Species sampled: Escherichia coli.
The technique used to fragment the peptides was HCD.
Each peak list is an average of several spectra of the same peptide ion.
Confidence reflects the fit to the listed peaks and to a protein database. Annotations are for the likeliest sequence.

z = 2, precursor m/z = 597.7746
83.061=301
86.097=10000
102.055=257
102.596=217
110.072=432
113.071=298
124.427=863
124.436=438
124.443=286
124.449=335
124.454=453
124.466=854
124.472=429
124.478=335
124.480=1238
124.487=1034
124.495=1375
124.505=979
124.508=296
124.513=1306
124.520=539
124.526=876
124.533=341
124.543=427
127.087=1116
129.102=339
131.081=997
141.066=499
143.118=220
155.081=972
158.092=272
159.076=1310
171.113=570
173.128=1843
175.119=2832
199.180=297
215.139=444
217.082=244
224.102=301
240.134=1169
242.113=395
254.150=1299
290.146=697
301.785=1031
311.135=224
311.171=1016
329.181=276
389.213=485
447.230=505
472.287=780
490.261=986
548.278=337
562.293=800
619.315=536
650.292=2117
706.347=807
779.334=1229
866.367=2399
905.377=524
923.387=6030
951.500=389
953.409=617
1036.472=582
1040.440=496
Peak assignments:
86.097 immonium L/I
102.055 immonium E
131.081 a2
141.066 b2-H2O
143.118 LG-CO internal
158.092 y1-NH3
159.076 b2
171.113 LG internal
175.119 y1
217.082 SE internal
254.150 b3-H2O
290.146 y2
311.171 b4-H2O
329.181 b4
389.213 y3
490.261 y4
650.292 y5
779.334 y6
866.367 y7
923.387 y8
1036.472 y9
Top hit: ASLGSEC[+57.0215]TVDR
Reliability: 99%
Formula: C46H79N15O20S | Intensity explained: 55% | Organism: Escherichia coli